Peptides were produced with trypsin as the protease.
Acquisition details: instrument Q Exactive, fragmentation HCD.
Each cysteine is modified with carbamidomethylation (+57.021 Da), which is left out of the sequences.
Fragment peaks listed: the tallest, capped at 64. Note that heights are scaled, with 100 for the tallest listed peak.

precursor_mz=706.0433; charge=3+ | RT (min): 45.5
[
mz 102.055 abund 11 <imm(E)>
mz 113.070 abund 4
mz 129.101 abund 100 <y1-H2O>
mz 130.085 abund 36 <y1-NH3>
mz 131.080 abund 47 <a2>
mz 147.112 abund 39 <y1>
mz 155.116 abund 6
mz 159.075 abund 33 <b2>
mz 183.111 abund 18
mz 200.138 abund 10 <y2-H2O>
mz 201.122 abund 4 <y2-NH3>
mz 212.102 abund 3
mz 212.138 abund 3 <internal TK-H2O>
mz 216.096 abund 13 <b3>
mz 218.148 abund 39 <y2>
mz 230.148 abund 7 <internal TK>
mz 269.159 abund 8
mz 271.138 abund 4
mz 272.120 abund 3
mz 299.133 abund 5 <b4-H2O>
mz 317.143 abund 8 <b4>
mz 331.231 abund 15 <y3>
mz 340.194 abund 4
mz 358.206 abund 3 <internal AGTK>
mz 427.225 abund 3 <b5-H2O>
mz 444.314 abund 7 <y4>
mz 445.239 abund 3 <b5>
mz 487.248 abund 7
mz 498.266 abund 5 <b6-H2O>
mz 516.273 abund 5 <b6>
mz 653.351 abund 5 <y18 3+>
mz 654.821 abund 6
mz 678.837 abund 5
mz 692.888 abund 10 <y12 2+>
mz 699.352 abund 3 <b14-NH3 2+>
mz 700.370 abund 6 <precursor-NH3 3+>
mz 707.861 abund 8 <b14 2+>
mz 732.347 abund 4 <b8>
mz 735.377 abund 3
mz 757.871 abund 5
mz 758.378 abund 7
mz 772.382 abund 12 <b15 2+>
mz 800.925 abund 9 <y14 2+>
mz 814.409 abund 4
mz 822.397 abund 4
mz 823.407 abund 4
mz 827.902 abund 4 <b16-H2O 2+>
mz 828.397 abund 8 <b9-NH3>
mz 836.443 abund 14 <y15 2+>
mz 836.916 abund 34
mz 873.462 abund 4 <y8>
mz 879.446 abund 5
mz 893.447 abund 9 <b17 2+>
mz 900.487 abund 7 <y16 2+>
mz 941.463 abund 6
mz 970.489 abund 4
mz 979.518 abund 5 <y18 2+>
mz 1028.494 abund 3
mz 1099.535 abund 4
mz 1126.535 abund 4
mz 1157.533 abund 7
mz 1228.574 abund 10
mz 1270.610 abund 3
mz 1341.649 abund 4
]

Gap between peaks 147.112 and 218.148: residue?
Gap: 71.036 | Match: alanine (A) | Residue mass: 71.037

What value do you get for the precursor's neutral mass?
That works out to 2115.108 Da: (m/z − 1.00728) × 3.

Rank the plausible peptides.
SAGTKASELRELGNEELLAK
Certainty: very strong, 99%